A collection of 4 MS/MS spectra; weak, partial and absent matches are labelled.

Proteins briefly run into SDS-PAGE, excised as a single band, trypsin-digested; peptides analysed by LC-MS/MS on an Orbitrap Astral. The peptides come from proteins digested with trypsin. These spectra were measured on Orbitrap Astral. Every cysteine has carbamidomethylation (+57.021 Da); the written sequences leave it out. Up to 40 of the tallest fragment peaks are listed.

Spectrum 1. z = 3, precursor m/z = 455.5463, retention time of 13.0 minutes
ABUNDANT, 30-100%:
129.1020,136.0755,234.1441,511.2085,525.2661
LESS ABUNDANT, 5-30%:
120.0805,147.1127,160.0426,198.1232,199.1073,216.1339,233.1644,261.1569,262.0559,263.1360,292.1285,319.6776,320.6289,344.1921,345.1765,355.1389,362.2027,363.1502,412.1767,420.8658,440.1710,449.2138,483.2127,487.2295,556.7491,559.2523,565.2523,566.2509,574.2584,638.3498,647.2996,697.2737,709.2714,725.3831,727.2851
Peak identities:
147.1127	y(1)+ +K
234.1441	y(2)+ +S
362.2027	y(3)+ +Q
525.2661	y(4)+ +Y
263.1360	y(4)++
638.3498	y(5)+ +L
319.6776	y(5)++
725.3831	y(6)+ +S
216.1339	b(2)+ +SK
440.1710	b(4)+ +AE[+23.9581]
511.2085	b(5)+ +A
320.6289	b(6)++ +E
727.2851	b(7)+ +S
566.2509	b(10)++ +LYQ
129.1020	y(1)-H2O+
344.1921	y(3)-H2O+
345.1765	y(3)-NH3+
198.1232	b(2)-H2O+
199.1073	b(2)-NH3+
709.2714	b(7)-H2O+
355.1389	b(7)-H2O++
412.1767	b(8)-NH3++
483.2127	a(5)+
292.1285	int(YQ)
136.0755	immonium Y
Candidate peptides: {"SKAEAESLYQSK plus an aluminium ion in place of three protons (+23.958 Da), site not determined": 0.90}

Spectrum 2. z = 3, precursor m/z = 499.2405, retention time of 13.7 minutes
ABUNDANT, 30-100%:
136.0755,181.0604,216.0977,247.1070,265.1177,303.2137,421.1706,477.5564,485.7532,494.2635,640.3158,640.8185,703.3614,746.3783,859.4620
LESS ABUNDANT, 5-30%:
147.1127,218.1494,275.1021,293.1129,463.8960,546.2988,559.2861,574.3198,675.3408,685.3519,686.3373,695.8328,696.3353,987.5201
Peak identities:
147.1127	y(1)+ +K
303.2137	y(2)+ +R
546.2988	y(4)+ +QN[+0.9840]
675.3408	y(5)+ +E
746.3783	y(6)+ +A
859.4620	y(7)+ +L
987.5201	y(8)+ +Q
494.2635	y(8)++
640.3158	y(10)++ +YE
485.7532	y(8)-NH3++
695.8328	y(11)-H2O++
265.1177	int(Q[+0.9840]Y-CO)
293.1129	int(Q[+0.9840]Y)
421.1706	int(YEQ)
136.0755	immonium Y
640.8185	y(10)++ isotope
696.3353	y(11)-H2O++ isotope
Candidate peptides: {"SQ[+0.9840]YEQLAEQN[+0.9840]RK": 0.60, "SQYEQLAEQ[+0.9840]NRK via the M+1 peak": 0.20, "SQYEQ[+0.9840]LAEQN[+0.9840]RK": 0.10}

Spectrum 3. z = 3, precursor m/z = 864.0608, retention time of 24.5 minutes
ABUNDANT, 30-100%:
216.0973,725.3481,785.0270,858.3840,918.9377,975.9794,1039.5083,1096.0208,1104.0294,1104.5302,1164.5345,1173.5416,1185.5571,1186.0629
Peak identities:
1173.5416	y(25)++
1164.5345	b(25)++
Candidate peptides: {"RSTSSFSCLSRHGGGGGGFGGGGFGSR via the M+1 peak": 0.35}

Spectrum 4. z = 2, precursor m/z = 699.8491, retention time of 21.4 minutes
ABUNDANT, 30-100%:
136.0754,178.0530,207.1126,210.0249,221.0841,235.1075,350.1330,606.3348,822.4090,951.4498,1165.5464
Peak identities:
822.4090	y(8)+
951.4498	b(8)+
Candidate peptides: {"RRMMMTSGEAVK via the M+2 peak": 0.35}